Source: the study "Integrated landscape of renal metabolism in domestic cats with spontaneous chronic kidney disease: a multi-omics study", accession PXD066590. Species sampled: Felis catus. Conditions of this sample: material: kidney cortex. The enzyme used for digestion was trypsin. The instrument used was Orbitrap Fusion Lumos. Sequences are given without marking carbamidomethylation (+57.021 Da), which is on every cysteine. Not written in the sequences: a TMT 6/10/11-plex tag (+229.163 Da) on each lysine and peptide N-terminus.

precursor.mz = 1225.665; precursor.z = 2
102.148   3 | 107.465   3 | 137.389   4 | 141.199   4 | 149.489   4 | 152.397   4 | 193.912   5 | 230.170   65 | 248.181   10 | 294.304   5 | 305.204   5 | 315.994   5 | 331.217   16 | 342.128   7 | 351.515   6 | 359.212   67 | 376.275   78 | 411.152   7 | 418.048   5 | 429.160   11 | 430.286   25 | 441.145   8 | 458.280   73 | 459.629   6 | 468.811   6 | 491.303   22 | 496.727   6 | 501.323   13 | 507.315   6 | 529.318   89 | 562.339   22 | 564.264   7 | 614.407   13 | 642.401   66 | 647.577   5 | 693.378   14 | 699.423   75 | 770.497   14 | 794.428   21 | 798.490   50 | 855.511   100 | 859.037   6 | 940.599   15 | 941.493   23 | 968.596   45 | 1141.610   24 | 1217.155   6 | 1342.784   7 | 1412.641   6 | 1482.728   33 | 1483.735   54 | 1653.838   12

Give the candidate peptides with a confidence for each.
EVALGVGIPEDSIFTMADK
Assignment confidence: 0.99

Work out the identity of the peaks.
intact tag	230.170
a1	331.217
internal-PED	342.128
b1	359.212
y1	376.275
internal-PEDS	429.160
a2	430.286
b2	458.280
y2	491.303
a3	501.323
b3	529.318
y3	562.339
a4	614.407
b4	642.401
y4	693.378
b5	699.423
a6	770.497
y5	794.428
b6	798.490
b7	855.511
a8	940.599
y6	941.493
b8	968.596
y8	1141.610
precursor-NH3^2+	1217.155
y11	1482.728
y11 M+1	1483.735

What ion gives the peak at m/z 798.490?
That's b6 at m/z 798.490, in other words the first 6 residues (EVALGV), charge 1+.

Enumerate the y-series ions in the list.
y1, y2, y3, y4, y5, y6, y8 and y11.